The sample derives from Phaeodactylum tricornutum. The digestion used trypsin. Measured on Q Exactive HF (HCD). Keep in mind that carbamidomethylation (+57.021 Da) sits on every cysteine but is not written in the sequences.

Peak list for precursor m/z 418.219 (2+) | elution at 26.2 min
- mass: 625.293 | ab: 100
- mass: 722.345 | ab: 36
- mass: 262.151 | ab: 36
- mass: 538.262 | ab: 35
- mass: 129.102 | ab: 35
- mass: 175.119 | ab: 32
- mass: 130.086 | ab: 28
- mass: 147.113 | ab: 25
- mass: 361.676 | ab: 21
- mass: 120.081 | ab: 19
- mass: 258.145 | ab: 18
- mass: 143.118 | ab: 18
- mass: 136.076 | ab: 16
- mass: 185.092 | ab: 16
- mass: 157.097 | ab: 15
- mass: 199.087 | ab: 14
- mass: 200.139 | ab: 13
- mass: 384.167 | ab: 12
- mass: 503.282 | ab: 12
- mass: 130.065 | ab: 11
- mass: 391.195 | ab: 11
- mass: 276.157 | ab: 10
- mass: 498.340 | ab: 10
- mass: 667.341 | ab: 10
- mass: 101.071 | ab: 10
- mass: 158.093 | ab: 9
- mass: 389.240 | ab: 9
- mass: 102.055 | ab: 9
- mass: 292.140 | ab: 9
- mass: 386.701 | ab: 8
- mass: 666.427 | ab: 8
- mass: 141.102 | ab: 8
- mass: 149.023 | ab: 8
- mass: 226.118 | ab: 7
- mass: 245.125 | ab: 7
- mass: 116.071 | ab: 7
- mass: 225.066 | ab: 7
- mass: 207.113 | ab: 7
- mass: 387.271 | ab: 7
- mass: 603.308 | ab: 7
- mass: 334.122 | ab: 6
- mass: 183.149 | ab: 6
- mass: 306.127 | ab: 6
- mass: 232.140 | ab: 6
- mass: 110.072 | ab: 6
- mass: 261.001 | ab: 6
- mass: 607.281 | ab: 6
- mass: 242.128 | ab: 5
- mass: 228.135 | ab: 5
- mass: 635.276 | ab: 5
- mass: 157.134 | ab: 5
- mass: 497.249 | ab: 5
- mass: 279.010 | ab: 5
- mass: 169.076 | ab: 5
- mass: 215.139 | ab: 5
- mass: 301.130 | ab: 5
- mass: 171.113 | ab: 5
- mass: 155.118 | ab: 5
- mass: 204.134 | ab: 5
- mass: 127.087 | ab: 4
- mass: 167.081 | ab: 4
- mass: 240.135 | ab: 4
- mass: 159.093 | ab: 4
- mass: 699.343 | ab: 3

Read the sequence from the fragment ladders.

In neutral form, the 2+ precursor at m/z 418.219 has a mass of 834.423 Da.

y series (read from the C-terminus; start 19.018, water plus a proton):
y1 175.119: +156.101 = R
y2 262.151: +87.032 = S
y3 391.195: +129.044 = E
y4 538.262: +147.067 = F
y5 625.293: +87.031 = S
y6 722.345: +97.052 = P
From the final y ion to the whole peptide (MH+): 113.09 = L/I

Matched to IPSFESR, 834.424 Da calc. Telling L from I takes more than these masses.

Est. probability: 0.99
Ion assignments:
| m/z | ion |
|---|---|
| 102.055 | E immonium |
| 120.081 | F immonium |
| 158.093 | y(1)-NH3 |
| 175.119 | y(1) |
| 183.149 | a(2) |
| 245.125 | y(2)-NH3 |
| 262.151 | y(2) |
| 361.676 | y(6) 2+ |
| 391.195 | y(3) |
| 538.262 | y(4) |
| 607.281 | y(5)-H2O |
| 625.293 | y(5) |
| 722.345 | y(6) |